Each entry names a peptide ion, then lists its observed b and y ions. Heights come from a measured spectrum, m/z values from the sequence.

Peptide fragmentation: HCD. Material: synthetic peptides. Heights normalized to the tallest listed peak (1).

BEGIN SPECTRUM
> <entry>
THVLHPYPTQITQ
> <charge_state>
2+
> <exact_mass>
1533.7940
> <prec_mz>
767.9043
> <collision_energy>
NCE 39
mz           Height       annotation
--------------------------------------
147.076      0.85         y(1)
239.114      0.92         b(2)
248.124      0.72         y(2)
338.182      1.00         b(3)
343.193      0.12         b(6)²⁺
424.724      0.21         b(7)²⁺
451.266      0.59         b(4)
473.251      0.03         b(8)²⁺
489.267      0.02         y(4)
523.775      0.06         b(9)²⁺
587.804      0.03         b(10)²⁺
588.325      0.73         b(5)
644.346      0.01         b(11)²⁺
685.378      0.08         b(6)
687.367      0.03         y(6)
848.441      0.32         b(7)
850.430      0.02         y(7)
945.494      0.02         b(8)
1046.542     0.05         b(9)
1174.600     0.13         b(10)
END SPECTRUM

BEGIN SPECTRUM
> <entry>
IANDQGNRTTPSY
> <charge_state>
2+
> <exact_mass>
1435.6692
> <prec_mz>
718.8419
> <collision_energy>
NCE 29
mz           Height       annotation
--------------------------------------
182.081      0.07         y(1)
185.128      0.20         b(2)
269.113      0.16         y(2)
299.171      0.07         b(3)
366.166      1.00         y(3)
414.198      0.09         b(4)
467.214      0.07         y(4)
512.246      0.01         y(9)²⁺
536.263      0.03         b(10)²⁺
542.257      0.02         b(5)
626.781      0.02         y(11)²⁺
628.305      0.02         b(12)²⁺
662.300      0.02         y(12)²⁺
724.362      0.04         y(6)
838.405      0.06         y(7)
869.422      0.07         b(8)
895.427      0.34         y(8)
970.470      0.06         b(9)
1023.485     0.17         y(9)
1071.518     0.63         b(10)
1138.512     0.15         y(10)
1252.555     0.22         y(11)
1255.603     0.02         b(12)
1323.592     0.10         y(12)
END SPECTRUM

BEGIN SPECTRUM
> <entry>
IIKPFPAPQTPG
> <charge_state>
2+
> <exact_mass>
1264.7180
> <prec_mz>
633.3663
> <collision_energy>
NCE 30
mz           Height       annotation
--------------------------------------
173.092      1.00         y(2)
227.175      0.08         b(2)
274.140      0.19         y(3)
432.771      0.03         b(8)²⁺
496.800      0.04         b(9)²⁺
499.251      0.10         y(5)
547.324      0.03         b(10)²⁺
599.392      0.03         b(5)
667.341      0.07         y(7)
767.481      0.17         b(7)
864.534      0.02         b(8)
911.462      0.11         y(9)
992.593      0.08         b(9)
1039.557     0.11         y(10)
1093.641     0.25         b(10)
END SPECTRUM

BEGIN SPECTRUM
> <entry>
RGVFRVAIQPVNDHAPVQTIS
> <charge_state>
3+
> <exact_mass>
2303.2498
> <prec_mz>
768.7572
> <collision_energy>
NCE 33
mz           Height       annotation
--------------------------------------
110.071      0.13         Imm-H
219.134      0.03         y(2)
448.240      0.03         y(4)
514.312      0.10         b(9)²⁺
612.372      0.03         b(11)²⁺
644.361      0.05         y(6)
669.394      0.05         b(12)²⁺
715.398      0.02         y(7)
726.907      1.00         b(13)²⁺
795.437      0.42         b(14)²⁺
830.955      0.75         b(15)²⁺
879.482      0.03         b(16)²⁺
929.016      0.08         b(17)²⁺
993.045      0.04         b(18)²⁺
END SPECTRUM

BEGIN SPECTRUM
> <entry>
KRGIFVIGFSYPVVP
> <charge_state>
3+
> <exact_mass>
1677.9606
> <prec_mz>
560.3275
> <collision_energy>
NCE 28
mz           Height       annotation
--------------------------------------
116.071      1.00         y(1)
215.139      0.16         y(2)
407.769      0.02         b(7)²⁺
553.329      0.07         b(10)²⁺
602.377      0.02         b(5)
634.861      0.42         b(11)²⁺
683.388      0.18         b(12)²⁺
701.446      0.04         b(6)
732.922      0.58         b(13)²⁺
782.456      0.23         b(14)²⁺
814.530      0.04         b(7)
1018.620     0.02         b(9)
1268.715     0.05         b(11)
END SPECTRUM

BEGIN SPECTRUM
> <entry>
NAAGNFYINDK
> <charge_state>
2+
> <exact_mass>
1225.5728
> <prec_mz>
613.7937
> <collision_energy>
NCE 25
mz           Height       annotation
--------------------------------------
147.113      0.04         y(1)
186.087      1.00         b(2)
257.124      0.41         b(3)
262.140      0.09         y(2)
314.146      0.07         b(4)
376.183      0.33         y(3)
428.189      0.04         b(5)
457.224      0.02         y(7)²⁺
485.735      0.01         y(8)²⁺
489.267      0.24         y(4)
521.254      0.07         y(9)²⁺
556.772      0.09         y(10)²⁺
575.257      0.05         b(6)
652.330      0.33         y(5)
738.321      0.02         b(7)
799.398      0.23         y(6)
851.405      0.01         b(8)
913.441      0.15         y(7)
970.463      0.86         y(8)
1041.500     0.90         y(9)
1112.537     0.03         y(10)
END SPECTRUM

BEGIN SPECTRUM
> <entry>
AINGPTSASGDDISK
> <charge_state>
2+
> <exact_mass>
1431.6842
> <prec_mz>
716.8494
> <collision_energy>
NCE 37
mz           Height       annotation
--------------------------------------
147.113      0.32         y(1)
185.128      0.57         b(2)
234.145      0.88         y(2)
299.171      0.11         b(3)
347.229      0.36         y(3)
462.256      0.45         y(4)
539.257      0.34         y(11)²⁺
577.283      0.12         y(5)
634.304      0.48         y(6)
721.336      0.89         y(7)
792.373      0.82         y(8)
879.405      1.00         y(9)
980.453      0.54         y(10)
1077.506     0.48         y(11)
1134.527     0.32         y(12)
1248.570     0.09         y(13)
END SPECTRUM

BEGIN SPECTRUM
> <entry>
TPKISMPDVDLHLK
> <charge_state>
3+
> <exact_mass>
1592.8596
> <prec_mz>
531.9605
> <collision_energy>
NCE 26
mz           Height       annotation
--------------------------------------
147.113      0.08         y(1)
199.108      0.05         b(2)
260.197      0.06         y(2)
313.187      0.04         y(5)²⁺
327.203      0.04         b(3)
329.683      0.04         b(6)²⁺
362.721      0.17         y(6)²⁺
397.256      0.05         y(3)
435.723      0.14         b(8)²⁺
440.287      0.06         b(4)
468.761      1.00         y(8)²⁺
485.257      0.01         b(9)²⁺
510.340      0.13         y(4)
527.319      0.17         b(5)
534.281      0.04         y(9)²⁺
542.771      0.04         b(10)²⁺
625.367      0.42         y(5)
658.359      0.63         b(6)
667.842      0.06         b(12)²⁺
698.387      0.09         y(12)²⁺
724.435      0.27         y(6)
746.913      0.04         y(13)²⁺
839.462      0.31         y(7)
870.439      0.23         b(8)
936.515      0.40         y(8)
END SPECTRUM

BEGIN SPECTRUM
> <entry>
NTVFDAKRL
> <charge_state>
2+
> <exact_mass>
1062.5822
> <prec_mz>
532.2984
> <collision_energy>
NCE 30
mz           Height       annotation
--------------------------------------
216.098      0.41         b(2)
288.203      0.07         y(2)
315.166      0.16         b(3)
375.219      0.13         y(6)²⁺
416.298      0.04         y(3)
424.753      0.27         y(7)²⁺
462.235      0.02         b(4)
466.751      0.06         b(8)²⁺
475.277      0.23         y(8)²⁺
487.335      0.18         y(4)
602.362      0.30         y(5)
749.430      1.00         y(6)
848.499      0.41         y(7)
949.547      0.03         y(8)
END SPECTRUM

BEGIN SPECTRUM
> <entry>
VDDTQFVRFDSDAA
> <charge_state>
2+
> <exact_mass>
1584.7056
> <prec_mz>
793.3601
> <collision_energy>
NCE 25
mz           Height       annotation
--------------------------------------
161.092      0.33         y(2)
215.103      0.35         b(2)
276.119      0.11         y(3)
330.130      0.35         b(3)
363.151      0.11         y(4)
431.177      0.33         b(4)
478.178      0.04         y(5)
481.241      0.05         b(8)²⁺
559.236      0.28         b(5)
578.275      0.03         y(10)²⁺
612.288      0.13         b(10)²⁺
625.246      0.12         y(6)
628.799      0.04         y(11)²⁺
655.804      0.05         b(11)²⁺
706.304      0.39         b(6)
713.318      0.92         b(12)²⁺
748.836      0.42         b(13)²⁺
781.348      0.96         y(7)
805.373      0.25         b(7)
880.416      0.62         y(8)
961.474      0.39         b(8)
1027.484     1.00         y(9)
1108.542     0.36         b(9)
1155.543     0.38         y(10)
1223.569     0.30         b(10)
1256.591     0.14         y(11)
1310.601     0.19         b(11)
1371.618     0.17         y(12)
1425.628     0.25         b(12)
1486.645     0.11         y(13)
END SPECTRUM

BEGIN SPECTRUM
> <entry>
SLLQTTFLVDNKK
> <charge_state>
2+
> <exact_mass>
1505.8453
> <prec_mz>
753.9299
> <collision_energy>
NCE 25
mz           Height       annotation
--------------------------------------
147.113      0.07         y(1)
201.123      0.53         b(2)
275.208      0.04         y(2)
314.207      0.30         b(3)
389.251      0.21         y(3)
442.266      0.14         b(4)
504.278      0.32         y(4)
533.301      0.02         y(9)²⁺
543.314      0.12         b(5)
597.330      0.35         y(10)²⁺
603.346      0.21         y(5)
644.361      0.05         b(6)
653.872      1.00         y(11)²⁺
710.414      0.07         y(12)²⁺
716.430      0.25         y(6)
791.430      0.04         b(7)
863.499      0.32         y(7)
904.514      0.05         b(8)
964.546      0.38         y(8)
1003.582     0.05         b(9)
1065.594     0.64         y(9)
1118.609     0.03         b(10)
1193.652     0.32         y(10)
1306.737     0.12         y(11)
END SPECTRUM

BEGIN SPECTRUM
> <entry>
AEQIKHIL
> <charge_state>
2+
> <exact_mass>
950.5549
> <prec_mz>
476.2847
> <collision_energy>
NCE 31
mz           Height       annotation
--------------------------------------
132.102      0.12         y(1)
201.087      1.00         b(2)
245.186      0.41         y(2)
329.146      0.73         b(3)
354.195      0.44         b(6)²⁺
376.245      0.24         y(6)²⁺
382.245      0.68         y(3)
410.737      0.24         b(7)²⁺
440.766      0.22         y(7)²⁺
442.230      0.27         b(4)
510.340      0.51         y(4)
623.424      0.39         y(5)
707.383      0.51         b(6)
751.482      0.51         y(6)
END SPECTRUM

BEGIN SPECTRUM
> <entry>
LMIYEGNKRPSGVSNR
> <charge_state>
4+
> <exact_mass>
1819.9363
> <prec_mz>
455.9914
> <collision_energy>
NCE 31
mz           Height       annotation
--------------------------------------
175.119      0.05         y(1)
245.132      0.13         b(2)
376.194      0.03         y(3)
391.215      0.03         y(11)³⁺
434.229      0.05         y(12)³⁺
436.738      0.03         y(8)²⁺
488.583      0.31         y(13)³⁺
500.786      0.04         y(9)²⁺
521.279      0.01         b(4)
526.278      0.29         y(14)³⁺
557.807      0.03         y(10)²⁺
569.958      0.13         y(15)³⁺
586.318      0.46         y(11)²⁺
650.839      0.72         y(12)²⁺
716.369      0.07         y(7)
732.371      1.00         y(13)²⁺
788.913      0.09         y(14)²⁺
END SPECTRUM